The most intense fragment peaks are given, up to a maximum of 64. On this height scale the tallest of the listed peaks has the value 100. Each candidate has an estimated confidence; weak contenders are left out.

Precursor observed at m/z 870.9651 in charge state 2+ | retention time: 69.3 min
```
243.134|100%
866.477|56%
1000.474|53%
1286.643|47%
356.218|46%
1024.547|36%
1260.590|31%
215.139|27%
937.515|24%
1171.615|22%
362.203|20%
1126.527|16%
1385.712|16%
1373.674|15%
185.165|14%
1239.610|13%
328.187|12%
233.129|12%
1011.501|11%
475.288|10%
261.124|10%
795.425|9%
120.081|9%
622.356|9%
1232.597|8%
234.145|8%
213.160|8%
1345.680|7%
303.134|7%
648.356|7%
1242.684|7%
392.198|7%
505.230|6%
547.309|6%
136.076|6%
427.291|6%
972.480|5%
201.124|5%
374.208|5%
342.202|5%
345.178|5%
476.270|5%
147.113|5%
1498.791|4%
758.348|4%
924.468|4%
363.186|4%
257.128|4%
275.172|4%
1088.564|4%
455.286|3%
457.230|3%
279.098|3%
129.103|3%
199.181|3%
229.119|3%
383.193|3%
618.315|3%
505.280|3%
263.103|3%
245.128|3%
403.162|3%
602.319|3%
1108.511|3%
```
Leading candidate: LELVDFSAPFFISGAK
Confidence: 0.99
PTMs: none; Explained intensity: 64%; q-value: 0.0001; Protein: Sll0064 protein (sll0064, Q55146)
Ion assignments: 120.081 imm(F); 129.103 y1-H2O; 147.113 y1; 185.165 internal LV-CO; 201.124 y2-NH3; 213.160 internal LV; 215.139 a2; 243.134 b2; 245.128 internal PF; 263.103 internal DF; 275.172 y3; 328.187 internal LVD; 342.202 internal ELV; 345.178 y4-NH3; 356.218 b3; 362.203 y4; 392.198 internal PFF; 427.291 a4; 455.286 b4; 457.230 internal ELVD; 475.288 y5; 505.280 internal PFFI; 622.356 y6; 866.477 y8; 937.515 y9; 1024.547 y10; 1171.615 y11; 1286.643 y12; 1385.712 y13; 1498.791 y14

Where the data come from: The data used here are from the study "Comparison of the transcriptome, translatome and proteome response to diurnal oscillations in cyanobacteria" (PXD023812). This sample is of Synechocystis sp. PCC 6803 substr. GT-I origin. Sample details: strain: PCC 6803 substrain GT-I; material: cells; medium: BG-11; setting: turbidostat photobioreactor, artificial day-night light regime, 7% CO2. The peptides result from digestion with trypsin. Recorded with HCD fragmentation (instrument: Q Exactive HF).